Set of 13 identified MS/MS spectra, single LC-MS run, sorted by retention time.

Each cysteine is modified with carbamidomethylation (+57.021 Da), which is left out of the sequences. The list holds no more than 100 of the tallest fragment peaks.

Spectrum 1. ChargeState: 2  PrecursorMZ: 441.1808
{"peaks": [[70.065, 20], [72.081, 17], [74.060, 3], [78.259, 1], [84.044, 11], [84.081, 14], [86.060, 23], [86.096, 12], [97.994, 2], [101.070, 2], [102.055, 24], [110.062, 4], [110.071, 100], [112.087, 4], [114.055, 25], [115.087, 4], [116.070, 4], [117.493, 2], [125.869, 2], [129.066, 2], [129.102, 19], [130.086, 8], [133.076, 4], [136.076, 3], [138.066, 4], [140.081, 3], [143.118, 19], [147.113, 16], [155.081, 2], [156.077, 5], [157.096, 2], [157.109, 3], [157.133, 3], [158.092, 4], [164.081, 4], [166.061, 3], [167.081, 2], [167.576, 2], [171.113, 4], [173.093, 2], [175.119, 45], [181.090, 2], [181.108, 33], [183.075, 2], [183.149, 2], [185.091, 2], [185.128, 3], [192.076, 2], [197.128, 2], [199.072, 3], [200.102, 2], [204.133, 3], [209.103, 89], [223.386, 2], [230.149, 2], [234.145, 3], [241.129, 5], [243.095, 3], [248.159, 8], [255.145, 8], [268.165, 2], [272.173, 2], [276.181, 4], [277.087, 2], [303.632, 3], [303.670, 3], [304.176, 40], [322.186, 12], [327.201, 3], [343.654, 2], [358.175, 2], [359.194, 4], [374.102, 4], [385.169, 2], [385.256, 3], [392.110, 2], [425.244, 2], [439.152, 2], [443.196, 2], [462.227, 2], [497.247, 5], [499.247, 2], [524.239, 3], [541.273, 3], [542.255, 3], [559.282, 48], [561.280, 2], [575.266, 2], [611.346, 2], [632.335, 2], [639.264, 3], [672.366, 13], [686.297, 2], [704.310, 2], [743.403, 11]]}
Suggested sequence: (ac)-AEDM(ox)ETK
Estimated probability: 90%
Cleavages seen: 5 of 6 | From protein: Cytochrome c oxidase subunit 6B1 (COX6B1, P14854) | Residues: 2-8 | Observed mass: 880.347 Da
Labelled peaks: 147.113 y1 | 248.159 y2 | 524.239 y4 | 639.264 y5 | 114.055 b1 | 243.095 b2 | 129.102 y1-H2O | 130.086 y1-NH3 | 230.149 y2-H2O | 359.194 y3-H2O | 575.266 y5-CH4SO | 704.310 y6-CH4SO | 86.060 a1 | 74.060 Imm-T | 84.044 Imm-E-H2O | 84.081 Imm-K-NH3 | 102.055 Imm-E
Likely interfering peptide: HAIPSAER/2 at m/z 440.73, with 175.119 y1 | 209.103 b2 | 322.186 b3 | 462.227 y4 | 559.282 y5 | 672.366 y6 | 743.403 y7

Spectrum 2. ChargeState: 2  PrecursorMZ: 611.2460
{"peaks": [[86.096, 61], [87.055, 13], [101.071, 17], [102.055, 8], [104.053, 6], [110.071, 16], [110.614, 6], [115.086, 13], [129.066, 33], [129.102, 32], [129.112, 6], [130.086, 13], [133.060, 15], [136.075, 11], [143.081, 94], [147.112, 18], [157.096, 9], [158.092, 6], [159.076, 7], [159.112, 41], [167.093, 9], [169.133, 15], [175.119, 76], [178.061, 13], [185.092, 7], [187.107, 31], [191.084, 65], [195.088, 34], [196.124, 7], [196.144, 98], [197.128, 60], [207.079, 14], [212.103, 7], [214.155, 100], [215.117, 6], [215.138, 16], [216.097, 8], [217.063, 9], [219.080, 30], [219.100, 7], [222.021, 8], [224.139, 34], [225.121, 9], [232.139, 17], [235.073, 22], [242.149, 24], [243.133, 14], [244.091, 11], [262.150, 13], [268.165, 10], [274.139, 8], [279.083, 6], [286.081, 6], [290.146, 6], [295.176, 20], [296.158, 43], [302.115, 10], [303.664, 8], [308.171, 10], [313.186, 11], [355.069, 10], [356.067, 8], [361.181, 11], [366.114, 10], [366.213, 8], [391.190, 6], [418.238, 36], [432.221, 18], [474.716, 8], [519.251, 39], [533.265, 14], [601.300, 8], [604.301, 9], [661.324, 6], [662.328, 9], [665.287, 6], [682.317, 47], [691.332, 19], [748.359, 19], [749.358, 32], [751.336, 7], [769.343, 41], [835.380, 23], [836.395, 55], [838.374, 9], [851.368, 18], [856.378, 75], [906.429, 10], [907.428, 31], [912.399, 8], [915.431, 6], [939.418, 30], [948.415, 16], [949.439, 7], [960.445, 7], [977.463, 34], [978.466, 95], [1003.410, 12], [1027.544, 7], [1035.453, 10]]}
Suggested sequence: SMM(ox)SSYSAADR
Estimated probability: 90%
Next best: SM(ox)MSSYSAADR [5%]
Too few site-determining ions to place the modification firmly.
Cleavages seen: 9 of 10 | From protein: Protein SON (SON, P18583) | Observed mass: 1220.477 Da
Labelled peaks (best match): 175.119 y1 | 290.146 y2 | 361.181 y3 | 432.221 y4 | 519.251 y5 | 682.317 y6 | 769.343 y7 | 856.378 y8 | 1003.410 y9 | 219.080 b2 | 366.114 b3 | 158.092 y1-NH3 | 665.287 y6-NH3 | 751.336 y7-H2O | 838.374 y8-H2O | 939.418 y9-CH4SO | 302.115 b3-CH4SO | 191.084 a2 | 104.053 Imm-M | 129.112 Imm-R | 136.075 Imm-Y
Likely interfering peptide: QIAASSQDSVGR/2 at m/z 609.81, with 232.139 y2 | 242.149 b2 | 313.186 b3 | 418.238 y4 | 533.265 y5 | 661.324 y6 | 748.359 y7 | 906.429 y9 | 977.463 y10

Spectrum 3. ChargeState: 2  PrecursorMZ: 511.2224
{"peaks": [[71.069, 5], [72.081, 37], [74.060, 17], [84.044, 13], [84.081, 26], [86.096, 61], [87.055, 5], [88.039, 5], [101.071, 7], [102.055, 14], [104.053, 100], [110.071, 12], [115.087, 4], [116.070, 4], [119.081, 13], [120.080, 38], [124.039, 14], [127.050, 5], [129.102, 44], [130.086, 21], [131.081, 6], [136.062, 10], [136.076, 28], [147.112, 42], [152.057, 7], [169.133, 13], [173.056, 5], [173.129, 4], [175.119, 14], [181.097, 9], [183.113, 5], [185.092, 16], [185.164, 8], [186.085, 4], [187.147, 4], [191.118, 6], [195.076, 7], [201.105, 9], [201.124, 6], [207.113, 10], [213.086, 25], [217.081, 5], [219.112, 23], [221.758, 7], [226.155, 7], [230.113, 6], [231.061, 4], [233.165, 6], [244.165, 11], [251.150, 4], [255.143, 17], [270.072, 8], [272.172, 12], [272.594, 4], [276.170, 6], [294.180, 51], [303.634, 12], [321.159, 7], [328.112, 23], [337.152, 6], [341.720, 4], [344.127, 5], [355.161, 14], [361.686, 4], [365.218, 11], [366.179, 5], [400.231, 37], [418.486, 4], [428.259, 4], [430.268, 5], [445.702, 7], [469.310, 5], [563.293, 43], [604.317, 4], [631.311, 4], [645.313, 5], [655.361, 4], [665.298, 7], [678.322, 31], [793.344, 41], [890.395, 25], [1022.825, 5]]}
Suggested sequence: MPDDYGAPR
Estimated probability: 99%
Cleavages seen: 7 of 8 | From protein: rRNA-processing protein FCF1 homolog (FCF1, Q9Y324) | Residues: 189-197 | Observed mass: 1020.430 Da
Labelled peaks: 175.119 y1 | 272.172 y2 | 400.231 y4 | 563.293 y5 | 678.322 y6 | 793.344 y7 | 890.395 y8 | 445.702 y8++ | 344.127 b3 | 255.143 y2-NH3 | 201.105 a2 | 328.112 internal PDD | 88.039 Imm-D | 104.053 Imm-M | 136.076 Imm-Y

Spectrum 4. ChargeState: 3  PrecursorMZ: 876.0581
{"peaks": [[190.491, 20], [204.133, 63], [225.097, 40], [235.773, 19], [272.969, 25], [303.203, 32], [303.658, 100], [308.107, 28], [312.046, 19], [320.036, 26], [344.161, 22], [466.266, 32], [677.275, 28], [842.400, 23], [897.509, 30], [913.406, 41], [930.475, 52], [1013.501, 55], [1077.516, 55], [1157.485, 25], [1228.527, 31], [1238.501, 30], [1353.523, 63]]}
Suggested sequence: FCSLCHATFNDPVM(ox)AQQHYVGK
Estimated probability: 90%
Cleavages seen: 8 of 21 | From protein: Zinc finger protein 346 (ZNF346, Q9UL40) | Residues: 186-207 | Observed mass: 2625.152 Da
Labelled peaks: 204.133 y2 | 303.203 y3 | 466.266 y4 | 930.475 y8 | 1077.516 y9 | 308.107 b2 | 1238.501 b10 | 1353.523 b11 | 677.275 b11++ | 842.400 y7-NH3

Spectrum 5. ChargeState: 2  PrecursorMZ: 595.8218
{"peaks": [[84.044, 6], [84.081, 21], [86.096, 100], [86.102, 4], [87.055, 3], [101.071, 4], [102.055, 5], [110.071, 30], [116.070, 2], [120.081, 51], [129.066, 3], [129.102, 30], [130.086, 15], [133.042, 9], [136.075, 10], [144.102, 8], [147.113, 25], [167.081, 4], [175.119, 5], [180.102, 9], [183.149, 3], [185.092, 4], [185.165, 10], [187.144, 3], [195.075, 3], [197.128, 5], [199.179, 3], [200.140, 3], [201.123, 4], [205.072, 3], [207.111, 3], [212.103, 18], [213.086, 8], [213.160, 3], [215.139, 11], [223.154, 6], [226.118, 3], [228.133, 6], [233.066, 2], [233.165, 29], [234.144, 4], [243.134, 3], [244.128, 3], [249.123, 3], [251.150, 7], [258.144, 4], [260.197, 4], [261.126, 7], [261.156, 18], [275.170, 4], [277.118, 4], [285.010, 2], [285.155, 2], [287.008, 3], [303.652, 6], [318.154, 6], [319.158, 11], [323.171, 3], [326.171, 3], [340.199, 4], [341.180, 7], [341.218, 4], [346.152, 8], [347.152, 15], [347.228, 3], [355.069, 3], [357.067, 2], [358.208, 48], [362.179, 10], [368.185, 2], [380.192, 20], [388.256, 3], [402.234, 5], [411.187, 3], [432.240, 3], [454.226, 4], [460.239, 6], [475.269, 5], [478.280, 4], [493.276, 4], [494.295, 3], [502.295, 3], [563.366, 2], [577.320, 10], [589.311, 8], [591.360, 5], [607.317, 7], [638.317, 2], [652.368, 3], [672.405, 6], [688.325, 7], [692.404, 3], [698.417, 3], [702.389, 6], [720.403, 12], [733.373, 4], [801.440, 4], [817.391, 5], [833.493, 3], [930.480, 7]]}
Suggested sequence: LFEEGLNIQK
Estimated probability: 99%
Cleavages seen: 7 of 9 | From protein: Centrosomal protein of 95 kDa (CEP95, Q96GE4) | Residues: 695-704 | Observed mass: 1189.629 Da
Labelled peaks: 147.113 y1 | 275.170 y2 | 388.256 y3 | 502.295 y4 | 672.405 y6 | 801.440 y7 | 930.480 y8 | 261.156 b2 | 129.102 y1-H2O | 130.086 y1-NH3 | 258.144 y2-NH3 | 233.165 a2 | 285.155 internal GLN | 341.218 internal LNI | 84.044 Imm-E-H2O | 84.081 Imm-K-NH3 | 86.096 Imm-L/I | 87.055 Imm-N | 101.071 Imm-Q | 102.055 Imm-E | 120.081 Imm-F
Likely interfering peptide: ELHINLIPNK/2 at m/z 595.85, with 243.134 b2 | 358.208 y3 | 380.192 b3 | 493.276 b4 | 607.317 b5 | 698.417 y6 | 720.403 b6

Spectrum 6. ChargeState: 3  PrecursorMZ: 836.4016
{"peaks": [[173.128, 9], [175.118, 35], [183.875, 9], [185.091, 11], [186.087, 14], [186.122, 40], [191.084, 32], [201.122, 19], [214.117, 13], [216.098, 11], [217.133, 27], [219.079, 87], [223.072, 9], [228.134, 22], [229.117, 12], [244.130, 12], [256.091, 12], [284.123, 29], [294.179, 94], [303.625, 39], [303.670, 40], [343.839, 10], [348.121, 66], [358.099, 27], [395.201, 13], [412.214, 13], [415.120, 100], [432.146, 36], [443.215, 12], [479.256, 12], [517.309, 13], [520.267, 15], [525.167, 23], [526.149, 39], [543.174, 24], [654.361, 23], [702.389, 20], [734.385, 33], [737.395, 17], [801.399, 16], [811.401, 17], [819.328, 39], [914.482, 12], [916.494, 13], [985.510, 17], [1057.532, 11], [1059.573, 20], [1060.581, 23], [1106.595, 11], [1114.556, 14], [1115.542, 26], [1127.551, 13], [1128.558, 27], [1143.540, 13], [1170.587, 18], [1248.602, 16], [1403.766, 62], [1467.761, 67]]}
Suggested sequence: M(ox)AEYTNSAGVPSLNAALM(ox)HTLQR
Estimated probability: 90%
Cleavages seen: 10 of 22 | From protein: Golgi SNAP receptor complex member 1 (GOSR1, O95249) | Residues: 88-110 | Observed mass: 2506.183 Da
Labelled peaks: 175.118 y1 | 517.309 y4 | 654.361 y5 | 801.399 y6 | 914.482 y7 | 985.510 y8 | 1170.587 y10 | 1467.761 y13 | 734.385 y13++ | 219.079 b2 | 348.121 b3 | 737.395 y6-CH4SO | 520.267 y9-NH3++ | 1106.595 y10-CH4SO | 1403.766 y13-CH4SO | 702.389 y13-CH4SO++ | 284.123 b3-CH4SO | 191.084 a2 | 216.098 internal SAG | 228.134 internal AGV | 412.214 internal PSLN

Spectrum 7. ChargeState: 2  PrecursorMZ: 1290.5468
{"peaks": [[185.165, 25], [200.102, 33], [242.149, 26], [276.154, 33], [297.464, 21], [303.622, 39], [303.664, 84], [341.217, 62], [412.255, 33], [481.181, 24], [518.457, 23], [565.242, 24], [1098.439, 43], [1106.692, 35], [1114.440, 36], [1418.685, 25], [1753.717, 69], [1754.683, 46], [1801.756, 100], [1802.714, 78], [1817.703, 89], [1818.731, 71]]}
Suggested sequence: VLQAMGYPTGFDADIECM(ox)SSDEK
Estimated probability: 90%
Cleavages seen: 6 of 22 | From protein: Spermatid perinuclear RNA-binding protein (STRBP, Q96SI9) | Residues: 447-469 | Observed mass: 2579.079 Da
Labelled peaks: 276.154 y2 | 565.242 y5 | 1114.440 y9 | 1817.703 y16 | 341.217 b3 | 412.255 b4 | 1753.717 y16-CH4SO | 185.165 a2

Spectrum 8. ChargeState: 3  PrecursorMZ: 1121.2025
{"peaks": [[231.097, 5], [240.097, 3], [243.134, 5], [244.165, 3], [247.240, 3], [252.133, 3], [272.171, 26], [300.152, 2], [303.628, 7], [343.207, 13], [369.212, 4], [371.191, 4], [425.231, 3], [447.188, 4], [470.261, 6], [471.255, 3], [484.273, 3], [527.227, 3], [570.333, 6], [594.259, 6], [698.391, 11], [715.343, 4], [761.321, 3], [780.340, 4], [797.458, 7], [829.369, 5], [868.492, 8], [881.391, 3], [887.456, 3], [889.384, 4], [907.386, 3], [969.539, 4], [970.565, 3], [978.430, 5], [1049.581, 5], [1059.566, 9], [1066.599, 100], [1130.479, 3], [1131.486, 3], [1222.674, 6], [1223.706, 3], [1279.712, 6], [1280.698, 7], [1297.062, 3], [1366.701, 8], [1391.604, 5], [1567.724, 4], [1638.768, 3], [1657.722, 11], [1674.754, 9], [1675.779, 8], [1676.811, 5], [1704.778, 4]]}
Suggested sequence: LAM(ox)DFGGAGAAQQGLTDSCQSGGVPTAVQNLAPR
Estimated probability: 90%
Cleavages seen: 14 of 33 | From protein: Polyadenylate-binding protein 4 (PABPC4, Q13310) | Residues: 476-509 | Observed mass: 3360.586 Da
Labelled peaks: 272.171 y2 | 343.207 y3 | 570.333 y5 | 698.391 y6 | 797.458 y7 | 868.492 y8 | 969.539 y9 | 1066.599 y10 | 1222.674 y12 | 1279.712 y13 | 447.188 b4 | 594.259 b5 | 907.386 b10 | 978.430 b11 | 1049.581 y10-NH3 | 761.321 b8-H2O | 889.384 b10-H2O | 369.212 internal VPTA

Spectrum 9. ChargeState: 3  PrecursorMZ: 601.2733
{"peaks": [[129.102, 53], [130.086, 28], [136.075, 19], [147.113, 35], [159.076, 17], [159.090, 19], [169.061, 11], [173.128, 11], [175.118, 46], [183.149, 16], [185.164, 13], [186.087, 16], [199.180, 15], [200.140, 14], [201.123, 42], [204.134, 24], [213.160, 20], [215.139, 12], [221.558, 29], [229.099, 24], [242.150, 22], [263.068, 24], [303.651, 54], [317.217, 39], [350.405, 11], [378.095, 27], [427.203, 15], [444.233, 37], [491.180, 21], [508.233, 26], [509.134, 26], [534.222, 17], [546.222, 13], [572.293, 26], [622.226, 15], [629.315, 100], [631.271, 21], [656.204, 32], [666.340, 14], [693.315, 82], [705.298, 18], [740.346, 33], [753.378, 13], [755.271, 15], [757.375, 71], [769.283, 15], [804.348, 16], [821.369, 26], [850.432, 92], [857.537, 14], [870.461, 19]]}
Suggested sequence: IDDM(ox)MFVLQGQWM(ox)R
Estimated probability: 90%
Next best: IDDMM(ox)FVLQGQWM(ox)R [10%]
Too few site-determining ions to place the modification firmly.
Cleavages seen: 7 of 13 | From protein: Cytochrome b-c1 complex subunit 1, mitochondrial (UQCRC1, P31930) | Residues: 365-378 | Observed mass: 1800.798 Da
Labelled peaks (best match): 175.118 y1 | 508.233 y3 | 693.315 y5 | 821.369 y6 | 491.180 b4 | 622.226 b5 | 769.283 b6 | 444.233 y3-CH4SO | 572.293 y4-CH4SO | 629.315 y5-CH4SO | 757.375 y6-CH4SO | 804.348 y6-NH3 | 870.461 y7-CH4SO | 201.123 a2 | 378.095 internal DDM(ox) | 509.134 internal DDM(ox)M | 159.090 Imm-W

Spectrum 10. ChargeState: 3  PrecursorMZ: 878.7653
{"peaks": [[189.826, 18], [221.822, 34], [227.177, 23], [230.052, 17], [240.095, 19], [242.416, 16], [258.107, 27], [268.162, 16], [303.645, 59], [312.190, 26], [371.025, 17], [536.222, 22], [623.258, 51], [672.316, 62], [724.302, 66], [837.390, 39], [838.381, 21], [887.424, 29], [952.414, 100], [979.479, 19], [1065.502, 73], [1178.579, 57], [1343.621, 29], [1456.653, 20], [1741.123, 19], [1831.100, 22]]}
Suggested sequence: TPIIGSCGTQEQALLIDLTSNSCR
Estimated probability: 90%
Cleavages seen: 10 of 23 | From protein: Golgin subfamily B member 1 (GOLGB1, Q14789) | Residues: 3191-3214 | Observed mass: 2633.274 Da
Labelled peaks: 536.222 y4 | 623.258 y5 | 724.302 y6 | 837.390 y7 | 952.414 y8 | 1065.502 y9 | 1178.579 y10 | 312.190 b3 | 887.424 b9 | 1343.621 b13 | 240.095 internal QE-H2O | 258.107 internal QE

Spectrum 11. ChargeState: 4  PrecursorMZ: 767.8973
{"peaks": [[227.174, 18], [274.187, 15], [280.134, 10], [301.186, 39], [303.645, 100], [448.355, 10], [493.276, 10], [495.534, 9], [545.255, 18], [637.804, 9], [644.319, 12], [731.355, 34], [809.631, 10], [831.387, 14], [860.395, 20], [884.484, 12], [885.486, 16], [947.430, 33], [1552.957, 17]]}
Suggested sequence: LLAENNEIISNIRDSVINLSESVEDGPK
Estimated probability: 90%
Cleavages seen: 7 of 27 | From protein: Alpha-mannosidase 2 (MAN2A1, Q16706) | Residues: 61-88 | Observed mass: 3067.560 Da
Labelled peaks: 301.186 y3 | 545.255 y5 | 644.319 y6 | 731.355 y7 | 860.395 y8 | 947.430 y9 | 227.174 b2

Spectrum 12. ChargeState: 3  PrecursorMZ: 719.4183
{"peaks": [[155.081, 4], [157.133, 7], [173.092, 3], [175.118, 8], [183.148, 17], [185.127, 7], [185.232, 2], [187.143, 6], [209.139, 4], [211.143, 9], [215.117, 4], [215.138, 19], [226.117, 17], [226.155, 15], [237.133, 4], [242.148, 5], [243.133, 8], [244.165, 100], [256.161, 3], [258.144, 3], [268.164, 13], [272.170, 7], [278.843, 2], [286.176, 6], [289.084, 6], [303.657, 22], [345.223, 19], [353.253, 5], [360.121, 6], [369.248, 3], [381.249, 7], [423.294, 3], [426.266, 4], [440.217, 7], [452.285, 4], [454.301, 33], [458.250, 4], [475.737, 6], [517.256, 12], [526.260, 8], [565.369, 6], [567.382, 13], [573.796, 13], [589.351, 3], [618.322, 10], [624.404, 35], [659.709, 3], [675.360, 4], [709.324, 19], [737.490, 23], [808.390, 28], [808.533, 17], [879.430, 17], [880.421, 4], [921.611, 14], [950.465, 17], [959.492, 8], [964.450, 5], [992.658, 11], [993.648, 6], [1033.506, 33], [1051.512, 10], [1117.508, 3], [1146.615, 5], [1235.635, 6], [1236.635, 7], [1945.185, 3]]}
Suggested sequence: HVQQTDVAATLAIALGLPIPK
Estimated probability: 99%
Cleavages seen: 14 of 20 | From protein: GPI ethanolamine phosphate transferase 2, catalytic subunit (PIGG, Q5H8A4) | Residues: 308-328 | Observed mass: 2155.233 Da
Labelled peaks: 244.165 y2 | 454.301 y4 | 567.382 y5 | 624.404 y6 | 737.490 y7 | 369.248 y7++ | 808.533 y8 | 921.611 y9 | 992.658 y10 | 237.133 b2 | 709.324 b6 | 808.390 b7 | 879.430 b8 | 440.217 b8++ | 950.465 b9 | 475.737 b9++ | 1051.512 b10 | 526.260 b10++ | 1235.635 b12 | 618.322 b12++ | 226.155 y2-H2O | 1033.506 b10-H2O | 517.256 b10-H2O++ | 573.796 b11-H2O++ | 209.139 a2 | 155.081 internal AT-H2O | 157.133 internal LA-CO | 173.092 internal AT | 183.148 internal LP-CO | 185.127 internal LA | 187.143 internal TL-CO | 211.143 internal LP | 215.138 internal TL | 242.148 internal VAA | 268.164 internal GLP | 286.176 internal ATL | 381.249 internal LGLP | 1236.635 b12 M+1

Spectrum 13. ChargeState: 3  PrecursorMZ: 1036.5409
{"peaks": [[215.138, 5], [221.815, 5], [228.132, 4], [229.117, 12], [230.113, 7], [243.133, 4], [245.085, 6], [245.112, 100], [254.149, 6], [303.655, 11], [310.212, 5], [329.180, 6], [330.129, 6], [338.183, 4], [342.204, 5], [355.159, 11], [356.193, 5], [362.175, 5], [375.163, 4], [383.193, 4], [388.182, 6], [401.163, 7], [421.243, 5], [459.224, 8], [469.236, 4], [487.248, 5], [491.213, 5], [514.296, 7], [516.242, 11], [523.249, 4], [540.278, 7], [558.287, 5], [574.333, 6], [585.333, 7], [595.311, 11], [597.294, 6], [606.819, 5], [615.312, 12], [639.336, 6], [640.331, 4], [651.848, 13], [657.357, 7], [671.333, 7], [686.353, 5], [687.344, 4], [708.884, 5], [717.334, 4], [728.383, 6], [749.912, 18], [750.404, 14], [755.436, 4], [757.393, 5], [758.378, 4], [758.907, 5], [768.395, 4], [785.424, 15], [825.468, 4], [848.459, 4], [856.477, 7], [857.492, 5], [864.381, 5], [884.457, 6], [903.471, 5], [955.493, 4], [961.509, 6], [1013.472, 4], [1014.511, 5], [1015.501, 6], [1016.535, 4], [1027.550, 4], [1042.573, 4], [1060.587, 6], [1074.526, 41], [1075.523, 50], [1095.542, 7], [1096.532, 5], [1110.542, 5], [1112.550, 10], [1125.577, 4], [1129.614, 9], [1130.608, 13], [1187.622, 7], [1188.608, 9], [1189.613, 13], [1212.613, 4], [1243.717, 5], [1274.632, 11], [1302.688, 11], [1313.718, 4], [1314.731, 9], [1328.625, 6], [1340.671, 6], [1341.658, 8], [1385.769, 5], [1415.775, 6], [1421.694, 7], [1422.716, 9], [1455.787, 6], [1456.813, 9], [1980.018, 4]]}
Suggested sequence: M(ox)TLETKQIVEILTAYASAVGIGTTQVQPE
Estimated probability: 90%
Cleavages seen: 10 of 28 | From protein: MICOS complex subunit MIC60 (IMMT, Q16891) | Residues: 730-758 | Observed mass: 3106.601 Da
Labelled peaks: 245.112 y2 | 362.175 b3 | 491.213 b4 | 961.509 b8 | 1060.587 b9 | 1189.613 b10 | 595.311 b10++ | 1302.688 b11 | 651.848 b11++ | 1415.775 b12 | 758.907 b13++ | 1980.018 b18 | 355.159 y3-H2O | 1340.671 y14-NH3 | 1042.573 b9-H2O | 749.912 b13-H2O++ | 750.404 b13-NH3++ | 785.424 b14-H2O++ | 228.132 internal AVG | 230.113 internal ASA | 329.180 internal TQV | 342.204 internal IVE | 356.193 internal QVQ | 388.182 internal GTTQ | 487.248 internal ETKQ

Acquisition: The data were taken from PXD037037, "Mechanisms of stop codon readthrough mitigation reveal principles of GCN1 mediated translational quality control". Species in the dataset: Caenorhabditis elegans and Homo sapiens. The digestion used trypsin. The instrument was Q Exactive HF, and the fragmentation method was HCD.